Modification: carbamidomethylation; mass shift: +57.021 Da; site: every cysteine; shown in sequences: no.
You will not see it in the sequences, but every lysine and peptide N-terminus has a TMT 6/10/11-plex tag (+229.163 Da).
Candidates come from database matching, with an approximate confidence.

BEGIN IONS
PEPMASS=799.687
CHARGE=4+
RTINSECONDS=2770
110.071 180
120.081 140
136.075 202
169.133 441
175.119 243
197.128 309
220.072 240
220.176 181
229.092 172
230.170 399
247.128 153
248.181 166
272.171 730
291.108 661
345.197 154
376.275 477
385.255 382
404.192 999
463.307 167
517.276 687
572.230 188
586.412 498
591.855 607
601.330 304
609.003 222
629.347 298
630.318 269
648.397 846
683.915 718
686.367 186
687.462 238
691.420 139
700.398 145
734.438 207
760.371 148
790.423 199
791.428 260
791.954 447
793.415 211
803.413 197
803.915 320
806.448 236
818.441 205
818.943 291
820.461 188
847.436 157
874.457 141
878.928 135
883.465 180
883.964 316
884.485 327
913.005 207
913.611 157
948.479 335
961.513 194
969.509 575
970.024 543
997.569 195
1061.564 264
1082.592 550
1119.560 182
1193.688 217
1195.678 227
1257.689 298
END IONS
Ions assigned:
- 175.12: y1 +R
- 272.17: y2 +P
- 385.26: y3 +I
- 601.33: y5 +TD
- 700.40: y6 +V
- 847.44: y7 +M[Oxidation]
- 948.48: y8 +T
- 1061.56: y9 +L
- 1257.69: y11 +PV
- 629.35: y11^2
- 686.37: y12^2 +N
- 591.86: b9^2
- 648.40: b10^2 +L
- 683.92: b11^2 +A
- 734.44: b12^2 +T
- 791.95: b13^2 +D
- 820.46: b14^2 +G
- 884.49: b15^2 +Q
- 913.01: b16^2 +G
- 970.02: b17^2 +N
- 997.57: y9-CH4SO
- 1193.69: y11-CH4SO
- 961.51: b17-NH3^2
- 230.17: intact tag
Rank 1: IRPVEGTTVLATDGQGNPVLTM[Oxidation]VTDIPR (near certain, 99%)
PTMs: oxidation on M22; Calculated monoisotopic mass: 3194.7172 Da; Bond coverage: 17 of 27; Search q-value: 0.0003; Precursor neutral mass: 3194.719 Da

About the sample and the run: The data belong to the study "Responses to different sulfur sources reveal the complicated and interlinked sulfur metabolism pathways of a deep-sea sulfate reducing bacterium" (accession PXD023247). Sample organism: Oceanidesulfovibrio marinus. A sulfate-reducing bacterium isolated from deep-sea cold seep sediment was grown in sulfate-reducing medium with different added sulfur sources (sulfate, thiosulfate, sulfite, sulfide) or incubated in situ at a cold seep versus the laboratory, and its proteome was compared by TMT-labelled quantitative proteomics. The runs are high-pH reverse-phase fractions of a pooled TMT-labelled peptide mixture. Conditions of this sample: run type: fraction series; strain: CS1; material: cells. Digestion: trypsin. Acquisition details: instrument Q Exactive Plus, fragmentation HCD.